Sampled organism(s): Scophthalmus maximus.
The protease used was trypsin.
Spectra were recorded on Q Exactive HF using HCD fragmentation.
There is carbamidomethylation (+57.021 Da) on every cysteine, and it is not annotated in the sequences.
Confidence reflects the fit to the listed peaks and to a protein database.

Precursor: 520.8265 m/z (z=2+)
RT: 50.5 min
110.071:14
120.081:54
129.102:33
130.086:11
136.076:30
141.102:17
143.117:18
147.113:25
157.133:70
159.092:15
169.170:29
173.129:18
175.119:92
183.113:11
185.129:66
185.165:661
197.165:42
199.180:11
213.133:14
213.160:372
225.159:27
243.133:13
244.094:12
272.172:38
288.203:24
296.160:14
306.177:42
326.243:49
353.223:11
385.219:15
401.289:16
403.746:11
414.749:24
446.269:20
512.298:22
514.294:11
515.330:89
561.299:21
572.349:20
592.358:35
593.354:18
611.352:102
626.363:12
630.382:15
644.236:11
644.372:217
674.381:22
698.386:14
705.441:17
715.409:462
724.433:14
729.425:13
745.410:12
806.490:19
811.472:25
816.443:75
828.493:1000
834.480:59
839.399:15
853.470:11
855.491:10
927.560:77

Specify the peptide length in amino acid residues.
9 amino acid residues.

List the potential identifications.
LVLAENLLR 0.99

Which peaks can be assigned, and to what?
157.133 is LA-28 internal; 175.119 is y1; 185.129 is LA internal; 185.165 is a2; 213.160 is b2; 244.094 is EN internal; 288.203 is y2; 326.243 is b3; 401.289 is y3; 414.749 is y7(2+); 515.330 is y4; 626.363 is y5-18; 644.372 is y5; 698.386 is y6-17; 715.409 is y6; 811.472 is y7-17; 828.493 is y7; 927.560 is y8
Another precursor seems to contribute: RPLPQLEIPLEPR, charge 3, m/z 519.98; its peaks: 272.172 is y2; 514.294 is y4; 592.358 is b5; 611.352 is y5; 705.441 is b6; 724.433 is y6; 834.480 is b7